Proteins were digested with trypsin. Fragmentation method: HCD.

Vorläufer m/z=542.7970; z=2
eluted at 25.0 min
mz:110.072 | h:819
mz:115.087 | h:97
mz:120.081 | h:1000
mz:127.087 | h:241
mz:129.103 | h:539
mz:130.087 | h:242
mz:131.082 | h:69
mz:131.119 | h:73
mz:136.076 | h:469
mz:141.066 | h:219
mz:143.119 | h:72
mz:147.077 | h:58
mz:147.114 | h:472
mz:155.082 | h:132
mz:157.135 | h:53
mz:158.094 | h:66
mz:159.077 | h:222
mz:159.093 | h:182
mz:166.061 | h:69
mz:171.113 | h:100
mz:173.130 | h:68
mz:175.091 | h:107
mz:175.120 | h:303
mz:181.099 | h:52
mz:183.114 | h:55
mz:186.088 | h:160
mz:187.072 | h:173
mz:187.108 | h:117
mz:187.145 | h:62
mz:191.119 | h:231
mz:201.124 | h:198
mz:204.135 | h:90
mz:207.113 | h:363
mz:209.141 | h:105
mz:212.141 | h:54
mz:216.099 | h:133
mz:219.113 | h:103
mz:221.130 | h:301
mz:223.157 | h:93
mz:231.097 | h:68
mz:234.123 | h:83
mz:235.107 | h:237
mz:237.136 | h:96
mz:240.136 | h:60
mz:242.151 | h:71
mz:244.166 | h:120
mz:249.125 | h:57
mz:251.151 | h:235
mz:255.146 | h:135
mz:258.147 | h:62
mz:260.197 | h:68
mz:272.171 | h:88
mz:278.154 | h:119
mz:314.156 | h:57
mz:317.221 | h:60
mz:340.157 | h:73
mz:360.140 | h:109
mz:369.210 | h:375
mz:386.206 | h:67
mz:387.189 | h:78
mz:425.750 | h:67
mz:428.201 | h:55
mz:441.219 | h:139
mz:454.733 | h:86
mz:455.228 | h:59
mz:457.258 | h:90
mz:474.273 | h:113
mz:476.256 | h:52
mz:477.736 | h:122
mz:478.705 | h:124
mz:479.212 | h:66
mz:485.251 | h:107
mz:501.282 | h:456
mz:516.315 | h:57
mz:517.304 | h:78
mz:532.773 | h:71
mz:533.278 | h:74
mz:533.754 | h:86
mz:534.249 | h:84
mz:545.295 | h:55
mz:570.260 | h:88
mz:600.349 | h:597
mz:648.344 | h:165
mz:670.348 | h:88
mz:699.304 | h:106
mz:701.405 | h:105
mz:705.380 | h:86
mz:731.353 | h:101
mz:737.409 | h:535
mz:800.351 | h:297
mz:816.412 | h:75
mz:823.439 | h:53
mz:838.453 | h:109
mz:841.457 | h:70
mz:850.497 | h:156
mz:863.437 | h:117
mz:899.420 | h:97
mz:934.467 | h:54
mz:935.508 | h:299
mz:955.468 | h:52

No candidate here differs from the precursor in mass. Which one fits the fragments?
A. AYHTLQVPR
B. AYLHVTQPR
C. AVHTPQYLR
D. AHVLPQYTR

Option B. Matched b and y ions per candidate: 5 for A, 10 for B, 2 for C and 1 for D.

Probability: 0.99
Marked peaks:
* 110.072 = H immonium
* 136.076 = Y immonium
* 158.094 = y(1)-NH3
* 175.120 = y(1)
* 207.113 = a(2)
* 234.123 = b(4)-H2O++
* 235.107 = b(2)
* 255.146 = y(2)-NH3
* 272.171 = y(2)
* 369.210 = y(6)++
* 425.750 = y(7)++
* 457.258 = a(4)
* 485.251 = b(4)
* 501.282 = y(4)
* 600.349 = y(5)
* 737.409 = y(6)
* 850.497 = y(7)